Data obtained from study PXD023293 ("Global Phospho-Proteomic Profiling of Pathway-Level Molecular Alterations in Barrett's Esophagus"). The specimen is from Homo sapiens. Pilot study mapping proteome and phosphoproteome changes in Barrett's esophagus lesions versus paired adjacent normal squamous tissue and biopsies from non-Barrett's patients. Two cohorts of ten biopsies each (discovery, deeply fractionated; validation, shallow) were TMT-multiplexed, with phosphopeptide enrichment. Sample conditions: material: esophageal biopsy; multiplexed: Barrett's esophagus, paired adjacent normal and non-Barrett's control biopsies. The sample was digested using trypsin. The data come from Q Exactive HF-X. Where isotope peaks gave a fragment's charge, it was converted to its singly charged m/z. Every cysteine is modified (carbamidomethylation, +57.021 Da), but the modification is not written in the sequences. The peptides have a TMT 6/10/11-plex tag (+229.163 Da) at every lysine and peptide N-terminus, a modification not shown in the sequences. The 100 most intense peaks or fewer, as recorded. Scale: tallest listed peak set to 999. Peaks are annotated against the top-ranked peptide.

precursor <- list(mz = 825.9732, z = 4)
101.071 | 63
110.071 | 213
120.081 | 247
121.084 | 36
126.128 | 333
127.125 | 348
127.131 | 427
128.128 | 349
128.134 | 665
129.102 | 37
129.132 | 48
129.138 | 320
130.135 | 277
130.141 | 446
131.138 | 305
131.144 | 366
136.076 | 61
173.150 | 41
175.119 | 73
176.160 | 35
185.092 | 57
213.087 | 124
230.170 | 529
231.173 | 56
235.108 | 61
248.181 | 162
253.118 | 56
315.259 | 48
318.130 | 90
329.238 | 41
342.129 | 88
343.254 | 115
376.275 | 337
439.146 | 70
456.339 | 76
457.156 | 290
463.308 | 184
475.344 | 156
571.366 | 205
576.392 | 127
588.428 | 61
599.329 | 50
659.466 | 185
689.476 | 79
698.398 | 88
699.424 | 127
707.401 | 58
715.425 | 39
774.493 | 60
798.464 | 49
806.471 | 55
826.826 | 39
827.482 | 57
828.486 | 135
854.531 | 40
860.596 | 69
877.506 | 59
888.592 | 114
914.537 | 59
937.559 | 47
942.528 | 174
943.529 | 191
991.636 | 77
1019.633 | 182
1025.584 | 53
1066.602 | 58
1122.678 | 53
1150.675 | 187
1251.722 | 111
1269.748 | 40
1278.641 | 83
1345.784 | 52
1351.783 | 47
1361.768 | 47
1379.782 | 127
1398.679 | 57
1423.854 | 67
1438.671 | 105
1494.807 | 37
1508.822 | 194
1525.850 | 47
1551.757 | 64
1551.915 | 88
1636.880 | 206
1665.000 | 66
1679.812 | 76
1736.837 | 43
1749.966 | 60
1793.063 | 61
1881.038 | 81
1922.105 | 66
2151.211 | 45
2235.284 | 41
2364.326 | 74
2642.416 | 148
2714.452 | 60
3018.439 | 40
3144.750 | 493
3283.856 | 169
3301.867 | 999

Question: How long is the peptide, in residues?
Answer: Its length is 20 residues.

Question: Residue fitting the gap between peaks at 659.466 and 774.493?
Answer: Observed difference: 115.027. Matching residue: aspartate (D). Residue mass: 115.027.

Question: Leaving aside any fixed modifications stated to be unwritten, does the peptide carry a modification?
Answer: Nope.

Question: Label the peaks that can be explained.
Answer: 376.28 y_1; 475.34 y_2; 588.43 y_3; 659.47 y_4; 774.49 y_5; 937.56 y_6; 1066.60 y_7; 1423.85 y_8; 1551.92 y_9; 1665.00 y_10; 1793.06 y_11; 1922.11 y_12; 1025.58 y_13^2; 2151.21 y_14; 343.25 b_1; 888.59 b_4; 1019.63 b_5; 1150.68 b_6; 1251.72 b_7; 1379.78 b_8; 1508.82 b_9; 1636.88 b_10; 1749.97 b_11; 2235.28 b_13; 2364.33 b_14; 2642.42 b_16; 1361.77 b_8-18; 315.26 a_1; 860.60 a_4; 991.64 a_5; 1122.68 a_6; 1351.78 a_8; 101.07 imm(Q); 136.08 imm(Y); 230.17 whole tag; 126.13 reporter; 127.13 reporter; 127.13 reporter; 128.13 reporter; 128.13 reporter; 129.13 reporter; 129.14 reporter; 130.14 reporter; 130.14 reporter; 131.14 reporter; 131.14 reporter; 231.17 whole tag isotope

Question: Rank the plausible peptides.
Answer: IKSTMMTQEQIQKEYDALVK, near certain, 99%

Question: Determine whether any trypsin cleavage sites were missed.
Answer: Yes, 2; the enzyme did not cut after K2 and K13.

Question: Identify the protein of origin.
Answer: Unconventional myosin-VI (MYO6, Q9UM54), residues 885 to 904.